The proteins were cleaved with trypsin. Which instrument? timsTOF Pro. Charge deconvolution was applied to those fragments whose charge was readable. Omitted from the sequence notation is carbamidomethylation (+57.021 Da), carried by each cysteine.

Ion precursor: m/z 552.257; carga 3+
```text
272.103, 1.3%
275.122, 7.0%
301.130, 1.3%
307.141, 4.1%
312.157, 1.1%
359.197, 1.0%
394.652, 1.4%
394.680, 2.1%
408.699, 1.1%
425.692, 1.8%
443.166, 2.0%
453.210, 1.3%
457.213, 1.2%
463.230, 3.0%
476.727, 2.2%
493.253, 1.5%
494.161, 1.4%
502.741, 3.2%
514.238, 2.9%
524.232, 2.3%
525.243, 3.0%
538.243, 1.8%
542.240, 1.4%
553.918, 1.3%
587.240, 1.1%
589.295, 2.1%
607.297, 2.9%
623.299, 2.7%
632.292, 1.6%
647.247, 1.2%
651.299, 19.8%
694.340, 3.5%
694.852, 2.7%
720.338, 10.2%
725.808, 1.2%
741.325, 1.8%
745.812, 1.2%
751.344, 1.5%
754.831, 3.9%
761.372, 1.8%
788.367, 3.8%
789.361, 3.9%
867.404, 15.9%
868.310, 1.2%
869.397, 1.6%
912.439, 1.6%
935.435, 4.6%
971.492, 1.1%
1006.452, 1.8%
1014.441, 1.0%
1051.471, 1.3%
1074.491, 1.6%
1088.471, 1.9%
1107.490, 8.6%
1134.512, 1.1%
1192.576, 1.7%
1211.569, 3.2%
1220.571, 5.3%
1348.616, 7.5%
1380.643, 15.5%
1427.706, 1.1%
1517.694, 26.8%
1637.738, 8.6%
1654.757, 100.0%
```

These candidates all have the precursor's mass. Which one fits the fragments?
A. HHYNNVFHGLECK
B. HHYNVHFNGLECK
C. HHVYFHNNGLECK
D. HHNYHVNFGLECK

Answer: B, HHYNVHFNGLECK.

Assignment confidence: firm, 99%
Assignments:
* 307.14 = y(2)+
* 720.34 = y(6)+
* 867.40 = y(7)+
* 502.74 = y(8)++
* 1380.64 = y(11)+
* 1517.69 = y(12)+
* 275.12 = b(2)+
* 651.30 = b(5)+
* 788.37 = b(6)+
* 394.68 = b(6)++
* 935.44 = b(7)+
* 525.24 = b(8)++
* 1348.62 = b(11)+
* 754.83 = b(12)++
* 425.69 = y(7)-NH3++
* 1088.47 = b(9)-H2O+
* 745.81 = b(12)-H2O++
* 1654.76 = precursor+
* 301.13 = internal-HY